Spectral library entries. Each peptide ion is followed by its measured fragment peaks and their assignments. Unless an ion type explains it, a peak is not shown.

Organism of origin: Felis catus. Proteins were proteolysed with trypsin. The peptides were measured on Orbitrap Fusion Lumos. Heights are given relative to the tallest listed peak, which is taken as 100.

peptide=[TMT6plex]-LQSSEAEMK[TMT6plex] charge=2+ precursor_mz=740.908
<peaks>
(230.1691 100.0) <intact tag>
(343.2531 44.4) <b_1>
(1138.5508 31.4) <y_8>
(376.2747 31.4) <y_1>
(1010.4982 29.8) <y_7>
(507.3148 29.3) <y_2>
(315.2585 26.4) <a_1>
(731.9018 25.9) <parent-H2O²⁺>
(732.3932 24.9) <parent-NH3²⁺>
(774.4192 24.6) <b_5>
(923.4691 21.8) <y_6>
(974.4871 21.5) <b_7>
(471.3122 21.3) <b_2>
(558.3388 18.2) <b_3>
(845.4514 18.1) <b_6>
(1105.5314 16.8) <b_8>
</peaks>
Chance of being right: 99%